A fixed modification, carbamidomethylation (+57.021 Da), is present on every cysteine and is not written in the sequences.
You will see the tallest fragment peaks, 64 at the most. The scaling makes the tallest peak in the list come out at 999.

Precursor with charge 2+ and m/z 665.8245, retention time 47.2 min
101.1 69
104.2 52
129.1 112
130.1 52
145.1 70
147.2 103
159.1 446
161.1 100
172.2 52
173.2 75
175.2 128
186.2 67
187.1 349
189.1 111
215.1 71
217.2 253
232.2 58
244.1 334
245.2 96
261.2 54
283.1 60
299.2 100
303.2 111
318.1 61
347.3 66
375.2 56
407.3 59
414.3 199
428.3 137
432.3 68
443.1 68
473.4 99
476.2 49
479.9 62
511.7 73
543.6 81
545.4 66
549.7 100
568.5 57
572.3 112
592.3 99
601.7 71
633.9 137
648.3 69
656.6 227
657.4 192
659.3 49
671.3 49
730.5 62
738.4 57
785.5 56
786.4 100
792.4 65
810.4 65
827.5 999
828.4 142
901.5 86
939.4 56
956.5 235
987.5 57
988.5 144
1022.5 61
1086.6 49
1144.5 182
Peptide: SVGMEPANIEQR
Confidence in the match: confident, 99%
Other possibilities: -
PTMs: none
Calculated mass: 1329.6347 Da
Mass error: -0.2 ppm
Share of listed intensity explained: 49%
Backbone bonds with an ion: 10 of 11
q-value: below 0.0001
Measured neutral mass: 1329.634 Da
Marked peaks: y(7) (827.5), a(2) (159.1), b(2) (187.1), b(3) (244.1), y(8) (956.5), y(3)-H2O or y(7)²⁺ (414.3), y(10) (1144.5), y(7) 13C (828.4), y(1) (175.2), y(2) (303.2), b(8) (786.4), y(3) (432.3), y(4) (545.4), a(4) (347.3), y(7)-NH3 (810.4), y(6) (730.5), y(8)-NH3 (939.4), b(4) (375.2), y(5) (659.3), a(5) (476.2)

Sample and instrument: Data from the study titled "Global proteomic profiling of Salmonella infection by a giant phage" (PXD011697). Sample conditions: organism: Salmonella enterica serovar Typhimurium; material: cells; medium: M9CA medium with glucose. The proteins were cleaved with trypsin. Spectra were acquired on Orbitrap Fusion Lumos. Expect fragment mass errors of up to 0.5 m/z.